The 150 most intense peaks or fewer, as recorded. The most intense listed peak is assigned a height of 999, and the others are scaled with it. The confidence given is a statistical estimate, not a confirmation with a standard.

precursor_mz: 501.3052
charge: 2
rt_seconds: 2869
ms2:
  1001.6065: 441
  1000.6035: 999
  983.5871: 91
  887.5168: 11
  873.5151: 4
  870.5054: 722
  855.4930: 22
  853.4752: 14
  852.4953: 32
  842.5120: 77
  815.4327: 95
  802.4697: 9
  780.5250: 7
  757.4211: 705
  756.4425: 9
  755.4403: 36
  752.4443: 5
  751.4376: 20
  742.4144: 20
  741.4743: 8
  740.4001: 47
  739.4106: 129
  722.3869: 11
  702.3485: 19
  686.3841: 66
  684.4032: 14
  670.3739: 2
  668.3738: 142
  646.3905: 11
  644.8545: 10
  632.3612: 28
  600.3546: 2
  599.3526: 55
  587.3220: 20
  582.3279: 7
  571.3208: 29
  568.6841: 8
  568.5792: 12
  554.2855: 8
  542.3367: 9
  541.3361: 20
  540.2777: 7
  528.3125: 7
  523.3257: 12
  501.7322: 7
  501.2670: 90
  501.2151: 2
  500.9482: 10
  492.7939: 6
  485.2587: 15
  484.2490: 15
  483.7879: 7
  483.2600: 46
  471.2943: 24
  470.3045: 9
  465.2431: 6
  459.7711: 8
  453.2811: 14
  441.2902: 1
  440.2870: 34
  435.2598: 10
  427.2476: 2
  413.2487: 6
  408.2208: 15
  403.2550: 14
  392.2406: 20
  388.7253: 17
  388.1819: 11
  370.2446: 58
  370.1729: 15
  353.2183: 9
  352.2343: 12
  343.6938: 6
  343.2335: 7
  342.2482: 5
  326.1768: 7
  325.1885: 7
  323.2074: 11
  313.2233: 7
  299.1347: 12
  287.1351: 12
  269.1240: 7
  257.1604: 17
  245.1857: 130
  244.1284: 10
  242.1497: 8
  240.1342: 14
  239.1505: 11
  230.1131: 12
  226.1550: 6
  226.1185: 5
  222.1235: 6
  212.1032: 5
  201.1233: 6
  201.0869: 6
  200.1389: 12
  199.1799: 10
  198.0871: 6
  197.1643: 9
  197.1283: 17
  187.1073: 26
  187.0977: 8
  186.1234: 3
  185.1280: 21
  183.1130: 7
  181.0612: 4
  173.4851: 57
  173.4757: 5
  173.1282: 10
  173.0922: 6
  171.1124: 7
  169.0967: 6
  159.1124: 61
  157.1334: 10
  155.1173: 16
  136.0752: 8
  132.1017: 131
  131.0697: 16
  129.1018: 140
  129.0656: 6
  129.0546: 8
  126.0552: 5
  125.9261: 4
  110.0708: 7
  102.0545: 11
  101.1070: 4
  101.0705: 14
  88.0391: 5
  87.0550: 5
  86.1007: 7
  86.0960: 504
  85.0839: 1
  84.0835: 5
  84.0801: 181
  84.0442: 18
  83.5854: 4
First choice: KQITQSALL - 0.99
Elemental formula: C44H80N12O14
Theoretical neutral mass: 1000.5917 Da
Error: +4.1 ppm
Explained intensity: 53%
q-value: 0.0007
Source protein: DNA-dependent protein kinase catalytic subunit (PRKDC, P78527)
Position in protein: 2950-2958
Stretches of unproven order: K1-Q2
Marked peaks: 132.1017 y1, 245.1857 y2, 403.2550 y4, 632.3612 y6, 257.1604 b2, 370.2446 b3, 471.2943 b4, 599.3526 b5, 686.3841 b6, 343.6938 b6^2, 757.4211 b7, 870.5054 b8, 855.4930 y8-H2O, 239.1505 b2-H2O, 240.1342 b2-NH3, 352.2343 b3-H2O, 353.2183 b3-NH3, 453.2811 b4-H2O, 582.3279 b5-NH3, 668.3738 b6-H2O, 739.4106 b7-H2O, 740.4001 b7-NH3, 852.4953 b8-H2O, 853.4752 b8-NH3, 101.1070 a1, 342.2482 a3, 842.5120 a8, 492.7939 prec-NH3^2, 157.1334 internal-AL-CO, 185.1280 internal-AL, 212.1032 internal-TQ-H2O, 230.1131 internal-TQ, 242.1497 internal-QI, 269.1240 internal-QSA-H2O, 287.1351 internal-QSA, 388.1819 internal-TQSA, 84.0442 Q-NH3 immonium, 84.0801 K-NH3 immonium, 86.0960 L/I immonium, 101.0705 Q immonium, 85.0839 K-NH3 immonium M+1, 600.3546 b5 M+1

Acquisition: Source organism: Homo sapiens. Experimental condition: run type: fraction series; strain: SK-N-MC expressing HLA-A*02:01; material: cells; health: Ewing sarcoma; treatment: untreated; extract: HLA class I peptides (bb7.2 immunoprecipitation); fraction: 8. Enzyme: none (no digestion step). MS/MS acquired on Orbitrap Fusion.